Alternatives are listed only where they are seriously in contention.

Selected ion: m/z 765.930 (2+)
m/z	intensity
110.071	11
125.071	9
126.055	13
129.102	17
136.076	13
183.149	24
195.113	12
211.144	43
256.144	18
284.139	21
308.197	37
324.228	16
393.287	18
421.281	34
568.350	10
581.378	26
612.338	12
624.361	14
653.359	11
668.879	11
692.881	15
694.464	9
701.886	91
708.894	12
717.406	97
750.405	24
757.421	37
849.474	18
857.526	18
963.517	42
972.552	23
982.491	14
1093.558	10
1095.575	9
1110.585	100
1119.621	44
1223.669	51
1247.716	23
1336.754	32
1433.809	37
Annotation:
mz,ion
750.405,y5
849.474,y6
963.517,y7
1110.585,y8
1223.669,y9
612.338,y9(2+)
1336.754,y10
668.879,y10(2+)
1433.809,y11
717.406,y11(2+)
195.113,b2
308.197,b3
421.281,b4
568.350,b5
692.881,b11(2+)
129.102,y1-H2O
1093.558,y8-NH3
708.894,y11-NH3(2+)
393.287,a4
757.421,prec-NH3(2+)
183.149,internal PL-CO
211.144,internal PL
324.228,internal PLI
Putative peptide: PPLIFNVNWFRK
Posterior probability: 99%
PTMs: none
Monoisotopic mass: 1529.8507 Da
Share of listed intensity explained: 66%
Backbone bonds with an ion: 8 of 11
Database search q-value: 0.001
From protein: Phosphoenolpyruvate carboxykinase [GTP] (pckG, B2URF0)
Residues: 495-506
Cleavage: one end was not made by the enzyme

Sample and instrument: Species of origin: Akkermansia muciniphila ATCC BAA-835. Sample conditions: strain: MucT (ATCC BAA-835); material: cells; medium: basal medium; treatment: vehicle control; time: 12 h. Proteins were digested with trypsin. Instrument and fragmentation method: Orbitrap Exploris 480, HCD.